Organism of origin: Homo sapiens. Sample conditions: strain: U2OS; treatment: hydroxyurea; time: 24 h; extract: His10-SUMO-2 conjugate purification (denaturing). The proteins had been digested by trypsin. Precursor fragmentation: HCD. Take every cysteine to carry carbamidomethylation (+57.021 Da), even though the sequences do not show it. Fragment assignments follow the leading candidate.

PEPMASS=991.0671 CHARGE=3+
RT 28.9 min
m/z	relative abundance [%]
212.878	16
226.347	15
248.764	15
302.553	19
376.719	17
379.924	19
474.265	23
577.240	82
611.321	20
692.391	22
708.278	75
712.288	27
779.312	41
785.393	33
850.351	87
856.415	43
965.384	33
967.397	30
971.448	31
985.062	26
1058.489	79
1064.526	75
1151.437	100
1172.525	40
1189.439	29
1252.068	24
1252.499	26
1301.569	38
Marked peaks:
mz,ion
474.265,y5
577.240,b6
611.321,y6
708.278,b7
712.288,b15^2+
779.312,b8
785.393,y8
850.351,b9
856.415,y9
965.384,b10
971.448,y10
985.062,p-H2O^3+
1058.489,y11
1151.437,b12
1172.525,y12
1252.499,b13
1301.569,y13
Proposed sequence: (-17.03)-QAGEAHMAADGETNGSCENSDASSHANAAK (prob. 99%)
Monoisotopic mass: 2970.1741 Da; Error: +1.8 ppm; Intensity explained: 74%; Bond coverage: 16 of 29; From protein: Histone-lysine N-methyltransferase EHMT1 (EHMT1, Q9H9B1); Taxon: Homo sapiens